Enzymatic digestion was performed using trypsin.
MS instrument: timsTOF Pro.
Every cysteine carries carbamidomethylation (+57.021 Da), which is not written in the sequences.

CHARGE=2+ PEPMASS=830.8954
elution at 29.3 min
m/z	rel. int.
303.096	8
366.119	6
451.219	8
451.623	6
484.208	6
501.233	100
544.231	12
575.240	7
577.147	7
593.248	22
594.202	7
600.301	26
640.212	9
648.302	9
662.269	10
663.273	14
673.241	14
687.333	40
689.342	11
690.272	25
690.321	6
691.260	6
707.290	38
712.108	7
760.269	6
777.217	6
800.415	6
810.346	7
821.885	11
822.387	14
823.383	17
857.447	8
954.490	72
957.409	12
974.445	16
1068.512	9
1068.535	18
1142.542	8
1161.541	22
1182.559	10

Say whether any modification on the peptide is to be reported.
No modification to report.

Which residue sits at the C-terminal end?
The residue is arginine (R).

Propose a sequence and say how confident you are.
1) YSDLNNPGLSVPDNR (99%)

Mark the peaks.
m/z 501.233: y4
m/z 954.490: y9
m/z 687.333: y6
m/z 707.290: b6
m/z 600.301: y5
m/z 690.272: b6-NH3
m/z 593.248: b5
m/z 1068.535: y10
m/z 974.445: b9
m/z 822.387: precursor-H2O 2+ 13C
m/z 957.409: b9-NH3
m/z 821.885: precursor-H2O 2+
m/z 1182.559: y11
m/z 1142.542: b11-H2O
m/z 575.240: b5-H2O
m/z 484.208: y4-NH3
m/z 800.415: y7

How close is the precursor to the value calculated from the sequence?
Theory gives m/z 830.8999; the error is then -5.4 ppm.

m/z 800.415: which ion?
Ion: y7. m/z: 800.415. Corresponds to the last 7 residues (LSVPDNR), charge 1+.

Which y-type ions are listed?
y4, y5, y6, y7, y9, y10 and y11.